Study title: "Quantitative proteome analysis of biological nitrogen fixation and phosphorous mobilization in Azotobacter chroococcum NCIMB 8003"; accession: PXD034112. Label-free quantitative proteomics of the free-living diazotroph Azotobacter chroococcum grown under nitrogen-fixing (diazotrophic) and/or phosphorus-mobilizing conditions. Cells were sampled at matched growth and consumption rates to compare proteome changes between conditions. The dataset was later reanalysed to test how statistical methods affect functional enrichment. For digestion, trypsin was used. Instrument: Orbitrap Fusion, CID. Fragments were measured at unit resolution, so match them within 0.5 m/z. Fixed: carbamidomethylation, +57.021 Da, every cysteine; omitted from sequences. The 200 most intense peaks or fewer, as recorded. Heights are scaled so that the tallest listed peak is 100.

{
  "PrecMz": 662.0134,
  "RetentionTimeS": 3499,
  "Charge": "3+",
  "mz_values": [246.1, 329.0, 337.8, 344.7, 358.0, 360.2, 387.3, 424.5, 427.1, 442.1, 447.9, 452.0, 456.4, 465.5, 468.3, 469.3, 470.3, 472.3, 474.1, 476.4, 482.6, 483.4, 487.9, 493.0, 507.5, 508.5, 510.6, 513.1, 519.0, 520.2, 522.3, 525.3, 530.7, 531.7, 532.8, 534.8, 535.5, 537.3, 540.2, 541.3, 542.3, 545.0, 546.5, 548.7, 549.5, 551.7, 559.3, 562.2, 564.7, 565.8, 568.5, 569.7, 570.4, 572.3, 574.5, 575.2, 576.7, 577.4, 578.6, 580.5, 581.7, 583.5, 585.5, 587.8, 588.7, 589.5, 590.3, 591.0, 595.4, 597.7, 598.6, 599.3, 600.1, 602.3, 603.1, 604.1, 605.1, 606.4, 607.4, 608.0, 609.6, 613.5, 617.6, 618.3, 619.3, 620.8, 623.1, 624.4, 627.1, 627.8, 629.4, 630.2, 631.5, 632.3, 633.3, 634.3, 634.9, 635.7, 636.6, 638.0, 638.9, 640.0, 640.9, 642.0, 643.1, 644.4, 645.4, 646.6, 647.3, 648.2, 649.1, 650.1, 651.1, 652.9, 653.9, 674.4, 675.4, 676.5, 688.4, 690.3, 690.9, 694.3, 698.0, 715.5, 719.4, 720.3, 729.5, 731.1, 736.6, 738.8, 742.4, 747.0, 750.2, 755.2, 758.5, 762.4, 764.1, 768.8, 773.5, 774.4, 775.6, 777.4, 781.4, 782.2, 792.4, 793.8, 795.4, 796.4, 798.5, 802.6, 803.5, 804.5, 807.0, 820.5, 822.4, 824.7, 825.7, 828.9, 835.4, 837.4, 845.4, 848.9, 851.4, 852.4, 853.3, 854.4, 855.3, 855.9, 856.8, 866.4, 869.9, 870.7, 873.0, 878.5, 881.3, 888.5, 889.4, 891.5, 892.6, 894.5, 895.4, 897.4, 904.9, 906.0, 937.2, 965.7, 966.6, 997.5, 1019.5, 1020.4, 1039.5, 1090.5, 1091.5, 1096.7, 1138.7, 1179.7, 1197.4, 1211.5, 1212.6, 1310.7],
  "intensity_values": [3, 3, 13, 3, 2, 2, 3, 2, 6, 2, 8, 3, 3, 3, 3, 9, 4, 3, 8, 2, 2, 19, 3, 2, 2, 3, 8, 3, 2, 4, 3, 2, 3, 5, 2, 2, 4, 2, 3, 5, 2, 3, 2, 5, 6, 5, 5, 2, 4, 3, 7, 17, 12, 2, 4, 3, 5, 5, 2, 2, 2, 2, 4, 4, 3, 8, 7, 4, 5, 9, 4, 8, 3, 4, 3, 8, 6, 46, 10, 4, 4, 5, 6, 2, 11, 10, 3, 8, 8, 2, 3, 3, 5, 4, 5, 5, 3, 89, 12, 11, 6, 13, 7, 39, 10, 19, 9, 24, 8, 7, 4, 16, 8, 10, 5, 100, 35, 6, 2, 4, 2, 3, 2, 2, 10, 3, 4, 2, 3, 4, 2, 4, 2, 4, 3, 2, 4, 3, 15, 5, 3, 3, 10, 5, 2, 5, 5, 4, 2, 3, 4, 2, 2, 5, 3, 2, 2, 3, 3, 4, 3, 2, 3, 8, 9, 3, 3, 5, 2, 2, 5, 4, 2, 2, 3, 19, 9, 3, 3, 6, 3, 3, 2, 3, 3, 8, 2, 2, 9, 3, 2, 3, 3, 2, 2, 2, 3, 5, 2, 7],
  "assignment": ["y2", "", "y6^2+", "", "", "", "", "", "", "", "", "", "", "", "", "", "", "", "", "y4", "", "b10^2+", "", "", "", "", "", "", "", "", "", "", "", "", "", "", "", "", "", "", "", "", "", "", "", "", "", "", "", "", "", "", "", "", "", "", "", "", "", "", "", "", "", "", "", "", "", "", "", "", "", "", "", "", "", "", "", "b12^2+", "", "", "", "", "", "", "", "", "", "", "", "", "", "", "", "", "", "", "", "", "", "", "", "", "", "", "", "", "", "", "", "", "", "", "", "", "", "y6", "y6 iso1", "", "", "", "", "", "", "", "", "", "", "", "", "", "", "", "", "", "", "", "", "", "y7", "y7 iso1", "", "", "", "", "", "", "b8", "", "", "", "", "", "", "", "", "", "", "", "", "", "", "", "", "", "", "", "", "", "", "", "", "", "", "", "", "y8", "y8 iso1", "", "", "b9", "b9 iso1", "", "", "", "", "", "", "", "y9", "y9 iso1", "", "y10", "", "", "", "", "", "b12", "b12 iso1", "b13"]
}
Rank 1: LHGISTGEVAMDVPTMVAR (prob. 0.99)
PTMs: none
Precursor mass error: +13.4 ppm
Bonds covered: 8 of 18
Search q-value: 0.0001
Order taken from the database: L1-E8, P14-T15, M16-V17, A18-R19